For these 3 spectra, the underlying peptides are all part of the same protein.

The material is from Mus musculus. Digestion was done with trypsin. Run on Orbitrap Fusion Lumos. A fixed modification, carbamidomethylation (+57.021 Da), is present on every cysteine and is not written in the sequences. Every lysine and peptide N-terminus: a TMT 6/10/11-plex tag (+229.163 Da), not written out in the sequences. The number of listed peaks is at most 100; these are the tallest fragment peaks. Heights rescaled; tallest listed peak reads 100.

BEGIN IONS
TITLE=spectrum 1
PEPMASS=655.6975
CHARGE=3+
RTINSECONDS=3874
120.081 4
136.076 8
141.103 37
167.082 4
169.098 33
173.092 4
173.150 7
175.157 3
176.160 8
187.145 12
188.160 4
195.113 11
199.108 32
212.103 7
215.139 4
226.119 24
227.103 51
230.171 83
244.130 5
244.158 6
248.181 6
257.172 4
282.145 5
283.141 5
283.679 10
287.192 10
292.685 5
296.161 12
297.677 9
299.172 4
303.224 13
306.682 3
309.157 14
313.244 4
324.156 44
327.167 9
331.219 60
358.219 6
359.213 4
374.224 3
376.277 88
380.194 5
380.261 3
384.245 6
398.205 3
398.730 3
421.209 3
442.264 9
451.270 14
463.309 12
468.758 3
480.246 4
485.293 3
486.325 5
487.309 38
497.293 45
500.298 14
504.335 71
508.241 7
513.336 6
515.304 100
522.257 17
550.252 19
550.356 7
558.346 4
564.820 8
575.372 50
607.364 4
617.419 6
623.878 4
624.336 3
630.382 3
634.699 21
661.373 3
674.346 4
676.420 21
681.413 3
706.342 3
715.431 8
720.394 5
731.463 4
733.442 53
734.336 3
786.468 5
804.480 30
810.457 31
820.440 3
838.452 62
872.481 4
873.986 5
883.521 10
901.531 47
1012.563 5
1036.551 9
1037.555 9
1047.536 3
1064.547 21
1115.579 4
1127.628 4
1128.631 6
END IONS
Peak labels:
- 376.277: y1 +K
- 504.335: y2 +Q
- 575.372: y3 +A
- 676.420: y4 +T
- 733.442: y5 +G
- 804.480: y6 +A
- 901.531: y7 +P
- 451.270: y7^2+
- 1127.628: y9 +PE
- 331.219: b1 +T
- 515.304: b3 +PS
- 838.452: b6 +PPE
- 1064.547: b8 +PE
- 486.325: y2-H2O
- 244.158: y2-NH3^2+
- 558.346: y3-NH3
- 715.431: y5-H2O
- 358.219: y5-H2O^2+
- 786.468: y6-H2O
- 883.521: y7-H2O
- 442.264: y7-H2O^2+
- 1012.563: y8-H2O
- 497.293: b3-H2O
- 820.440: b6-H2O
- 303.224: a1
- 487.309: a3
- 810.457: a6
- 1036.551: a8
- 141.103: int PA-CO
- 169.098: int PA
- 173.092: int TA
- 195.113: int PP
- 199.108: int PE-CO
- 226.119: int PAG
- 227.103: int PE
- 282.145: int PSP
- 324.156: int PPE
- 327.167: int PAGT
- 398.205: int PAGTA
- 421.209: int PPEP
- 508.241: int PSPPE
- 550.252: int PPEPE
- 230.171: tag ion
- 1037.555: a8 isotope
Putative peptide: TPSPPEPEPAGTAQK
Confidence: high
Alternative assignments: none in contention

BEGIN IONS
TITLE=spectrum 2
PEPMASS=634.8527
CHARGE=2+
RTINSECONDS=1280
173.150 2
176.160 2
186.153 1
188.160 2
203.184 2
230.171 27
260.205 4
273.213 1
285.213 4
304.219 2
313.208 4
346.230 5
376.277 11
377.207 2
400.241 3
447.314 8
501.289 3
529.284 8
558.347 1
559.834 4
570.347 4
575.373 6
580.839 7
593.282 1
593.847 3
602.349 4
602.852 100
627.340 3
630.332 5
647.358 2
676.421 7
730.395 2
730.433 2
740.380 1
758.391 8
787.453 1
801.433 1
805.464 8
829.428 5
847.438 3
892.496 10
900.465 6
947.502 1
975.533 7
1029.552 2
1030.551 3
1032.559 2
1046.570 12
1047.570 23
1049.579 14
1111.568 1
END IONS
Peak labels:
- 376.277: y1 +K
- 447.314: y2 +A
- 575.373: y3 +Q
- 676.421: y4 +T
- 805.464: y5 +E
- 892.496: y6 +S
- 377.207: b1 +M(+15.99)
- 593.282: b3 +SE
- 558.347: y3-NH3
- 787.453: y5-H2O
- 400.241: b2-CH4SO
- 529.284: b3-CH4SO
- 630.332: b4-CH4SO
- 758.391: b5-CH4SO
- 829.428: b6-CH4SO
- 602.852: precursor-CH4SO^2+
- 230.171: tag ion
Putative peptide: M(+15.99)SETQAK
Confidence: high
Alternative assignments: none in contention

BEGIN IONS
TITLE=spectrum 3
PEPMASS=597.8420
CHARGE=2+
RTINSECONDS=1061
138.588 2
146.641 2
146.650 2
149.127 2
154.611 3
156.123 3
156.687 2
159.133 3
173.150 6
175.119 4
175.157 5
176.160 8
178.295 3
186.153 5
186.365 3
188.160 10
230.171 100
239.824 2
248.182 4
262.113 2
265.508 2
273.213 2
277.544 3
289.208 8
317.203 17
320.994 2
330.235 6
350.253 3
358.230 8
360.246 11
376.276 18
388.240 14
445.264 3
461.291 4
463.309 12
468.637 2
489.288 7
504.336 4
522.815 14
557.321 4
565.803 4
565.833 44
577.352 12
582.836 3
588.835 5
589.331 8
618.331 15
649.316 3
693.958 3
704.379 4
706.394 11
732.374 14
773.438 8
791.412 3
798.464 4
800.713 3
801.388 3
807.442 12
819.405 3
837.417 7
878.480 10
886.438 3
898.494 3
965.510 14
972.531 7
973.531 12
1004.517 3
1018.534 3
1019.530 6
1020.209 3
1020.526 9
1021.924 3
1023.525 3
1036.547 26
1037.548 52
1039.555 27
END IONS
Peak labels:
- 376.276: y1 +K
- 463.309: y2 +S
- 577.352: y3 +N
- 706.394: y4 +E
- 807.442: y5 +T
- 878.480: y6 +A
- 317.203: b1 +S
- 388.240: b2 +A
- 489.288: b3 +T
- 618.331: b4 +E
- 732.374: b5 +N
- 819.405: b6 +S
- 801.388: b6-H2O
- 289.208: a1
- 360.246: a2
- 461.291: a3
- 704.379: a5
- 791.412: a6
- 588.835: precursor-H2O^2+
- 589.331: precursor-NH3^2+
- 230.171: tag ion
Putative peptide: SATENSK
Confidence: high
Alternative assignments: none in contention

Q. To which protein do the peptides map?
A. Breast carcinoma-amplified sequence 1 homolog (Bcas1, Q80YN3).

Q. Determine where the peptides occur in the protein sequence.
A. MSETQAK (327-333), TPSPPEPEPAGTAQK (523-537), SATENSK (554-560).

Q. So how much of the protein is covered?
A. 29 out of 633 residues (5%).